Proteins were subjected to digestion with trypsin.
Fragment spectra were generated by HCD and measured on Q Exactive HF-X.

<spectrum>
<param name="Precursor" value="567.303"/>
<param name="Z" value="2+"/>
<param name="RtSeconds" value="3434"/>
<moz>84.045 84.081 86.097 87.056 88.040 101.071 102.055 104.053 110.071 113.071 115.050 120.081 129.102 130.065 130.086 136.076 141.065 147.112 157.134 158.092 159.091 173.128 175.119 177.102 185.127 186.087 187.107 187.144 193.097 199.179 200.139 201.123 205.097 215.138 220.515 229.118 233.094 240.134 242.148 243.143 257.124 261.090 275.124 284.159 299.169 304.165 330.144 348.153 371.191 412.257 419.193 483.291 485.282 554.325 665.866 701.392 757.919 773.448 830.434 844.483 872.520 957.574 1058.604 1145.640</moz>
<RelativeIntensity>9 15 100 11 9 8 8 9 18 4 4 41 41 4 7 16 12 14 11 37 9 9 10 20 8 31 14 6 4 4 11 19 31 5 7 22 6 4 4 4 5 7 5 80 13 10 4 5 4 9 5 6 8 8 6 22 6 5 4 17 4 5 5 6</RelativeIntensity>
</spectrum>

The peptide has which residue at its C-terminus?
Alanine [A].

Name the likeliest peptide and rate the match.
1. GFVEFAAKPPA [secure, 99%]

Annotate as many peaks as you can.
imm E-H2O at 84.045, imm K-NH3 at 84.081, imm E at 102.055, imm F at 120.081, a2 at 177.102, y2 at 187.107, b2 at 205.097, y5^2 at 242.148, y3 at 284.159, b3 at 304.165, EFA-H2O internal at 330.144, EFA internal at 348.153, y4 at 412.257, EFAA internal at 419.193, y5 at 483.291, y6 at 554.325, y7 at 701.392, y8 at 830.434